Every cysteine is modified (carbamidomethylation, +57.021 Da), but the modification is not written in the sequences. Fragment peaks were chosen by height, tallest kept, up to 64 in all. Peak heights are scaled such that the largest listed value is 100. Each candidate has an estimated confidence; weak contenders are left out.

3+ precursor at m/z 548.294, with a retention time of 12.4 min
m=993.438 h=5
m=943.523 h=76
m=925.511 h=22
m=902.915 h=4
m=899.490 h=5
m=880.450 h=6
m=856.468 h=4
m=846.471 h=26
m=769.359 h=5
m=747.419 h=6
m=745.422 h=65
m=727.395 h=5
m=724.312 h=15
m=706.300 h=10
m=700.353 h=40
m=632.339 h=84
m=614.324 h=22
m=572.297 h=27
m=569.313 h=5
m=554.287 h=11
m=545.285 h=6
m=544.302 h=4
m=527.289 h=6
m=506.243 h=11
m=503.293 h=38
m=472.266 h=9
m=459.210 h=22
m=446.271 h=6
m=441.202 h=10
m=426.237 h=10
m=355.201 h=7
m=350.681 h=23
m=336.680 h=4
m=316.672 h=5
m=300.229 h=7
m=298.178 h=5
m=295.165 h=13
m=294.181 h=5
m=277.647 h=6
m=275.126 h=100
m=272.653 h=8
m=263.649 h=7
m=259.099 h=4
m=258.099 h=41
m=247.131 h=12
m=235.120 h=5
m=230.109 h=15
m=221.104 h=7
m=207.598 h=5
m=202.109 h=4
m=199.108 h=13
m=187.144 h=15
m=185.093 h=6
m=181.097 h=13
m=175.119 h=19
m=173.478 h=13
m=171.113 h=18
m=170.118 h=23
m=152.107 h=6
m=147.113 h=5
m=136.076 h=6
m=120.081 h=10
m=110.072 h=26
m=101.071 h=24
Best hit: HHPSIQPTLEGGK[hydroxyisobutyryl]R (strong, 90%)
Modified residues: hydroxyisobutyrylation on K13
Elemental formula: C71H115N23O22
Monoisotopic mass: 1641.8587 Da
Matched intensity: 75%
Bonds covered: 10 of 13
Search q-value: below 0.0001
Protein match: Electron transfer flavoprotein-ubiquinone oxidoreductase, mitochondrial (Etfdh, Q921G7)
Position in protein: 344-357
Species: Mus musculus
Measured neutral mass: 1641.860 Da
Peak identities:
m=993.438 h=5 [unassigned]
m=943.523 h=76 [y8]
m=925.511 h=22 [y8-H2O]
m=902.915 h=4 [unassigned]
m=899.490 h=5 [unassigned]
m=880.450 h=6 [b8-H2O]
m=856.468 h=4 [unassigned]
m=846.471 h=26 [y7]
m=769.359 h=5 [unassigned]
m=747.419 h=6 [unassigned]
m=745.422 h=65 [y6]
m=727.395 h=5 [unassigned]
m=724.312 h=15 [unassigned]
m=706.300 h=10 [unassigned]
m=700.353 h=40 [b6]
m=632.339 h=84 [y5]
m=614.324 h=22 [y5-H2O]
m=572.297 h=27 [b5]
m=569.313 h=5 [unassigned]
m=554.287 h=11 [b5-H2O]
m=545.285 h=6 [unassigned]
m=544.302 h=4 [a5]
m=527.289 h=6 [y9-H2O 2+]
m=506.243 h=11 [unassigned]
m=503.293 h=38 [y4]
m=472.266 h=9 [y8 2+]
m=459.210 h=22 [b4]
m=446.271 h=6 [y3]
m=441.202 h=10 [b4-H2O]
m=426.237 h=10 [int(PSIQ)]
m=355.201 h=7 [unassigned]
m=350.681 h=23 [b6 2+]
m=336.680 h=4 [unassigned]
m=316.672 h=5 [y5 2+]
m=300.229 h=7 [unassigned]
m=298.178 h=5 [int(PSI)]
m=295.165 h=13 [unassigned]
m=294.181 h=5 [unassigned]
m=277.647 h=6 [b5-H2O 2+]
m=275.126 h=100 [b2]
m=272.653 h=8 [unassigned]
m=263.649 h=7 [unassigned]
m=259.099 h=4 [unassigned]
m=258.099 h=41 [unassigned]
m=247.131 h=12 [a2]
m=235.120 h=5 [int(HP)]
m=230.109 h=15 [b4 2+]
m=221.104 h=7 [b4-H2O 2+]
m=207.598 h=5 [unassigned]
m=202.109 h=4 [unassigned]
m=199.108 h=13 [int(PT)]
m=187.144 h=15 [unassigned]
m=185.093 h=6 [int(PS)]
m=181.097 h=13 [int(PT-H2O)]
m=175.119 h=19 [y1]
m=173.478 h=13 [unassigned]
m=171.113 h=18 [int(PT-CO)]
m=170.118 h=23 [unassigned]
m=152.107 h=6 [unassigned]
m=147.113 h=5 [unassigned]
m=136.076 h=6 [unassigned]
m=120.081 h=10 [unassigned]
m=110.072 h=26 [imm H]
m=101.071 h=24 [imm Q]

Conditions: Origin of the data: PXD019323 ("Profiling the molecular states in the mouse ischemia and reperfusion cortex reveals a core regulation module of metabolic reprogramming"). The sample comes from Mus musculus. Cleaved with trypsin. The instrument was Q Exactive Plus, and the fragmentation method was HCD.